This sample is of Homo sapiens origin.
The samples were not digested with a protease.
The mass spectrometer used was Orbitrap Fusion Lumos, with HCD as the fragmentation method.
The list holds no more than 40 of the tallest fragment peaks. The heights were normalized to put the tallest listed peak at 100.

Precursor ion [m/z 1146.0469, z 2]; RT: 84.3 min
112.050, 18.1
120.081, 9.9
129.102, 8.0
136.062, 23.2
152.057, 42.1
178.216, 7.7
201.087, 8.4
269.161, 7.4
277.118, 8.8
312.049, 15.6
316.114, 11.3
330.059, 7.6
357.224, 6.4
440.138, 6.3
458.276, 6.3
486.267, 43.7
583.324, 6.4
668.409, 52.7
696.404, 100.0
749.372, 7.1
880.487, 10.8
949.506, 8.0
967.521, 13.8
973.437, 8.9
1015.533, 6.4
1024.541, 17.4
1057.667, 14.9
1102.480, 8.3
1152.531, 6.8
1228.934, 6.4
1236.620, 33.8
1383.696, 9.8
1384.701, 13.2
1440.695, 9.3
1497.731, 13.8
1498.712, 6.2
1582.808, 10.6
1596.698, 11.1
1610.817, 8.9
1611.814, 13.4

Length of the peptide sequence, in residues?
Peptide length = 22 residues.

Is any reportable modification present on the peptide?
Nope.

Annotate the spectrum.
357.224 [b_3]; 486.267 [b_4]; 583.324 [b_5]; 696.404 [b_6]; 880.487 [b_8]; 967.521 [b_9]; 1024.541 [b_10]; 1236.620 [b_12]; 1383.696 [b_13]; 1497.731 [b_15]; 749.372 [b_15^2]; 1610.817 [b_16]; 277.118 [y_2-H2O]; 949.506 [b_9-H2O]; 458.276 [a_4]; 668.409 [a_6]; 201.087 [EA internal]; 316.114 [GEE internal]; 120.081 [immonium F]; 1384.701 [b_13 iso1]; 1611.814 [b_16 iso1]

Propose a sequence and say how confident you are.
RSLEPLPSSGPDFGGLGEEAEF
Chance of being right: 99%

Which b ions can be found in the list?
b3, b4, b5, b6, b8, b9, b10, b12, b13, b15 and b16.

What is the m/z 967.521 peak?
m/z 967.521 is identified as b_9, representing the first 9 residues (RSLEPLPSS), charge 1+.

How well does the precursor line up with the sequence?
By calculation the m/z is 1146.0450, which means an error of +1.7 ppm.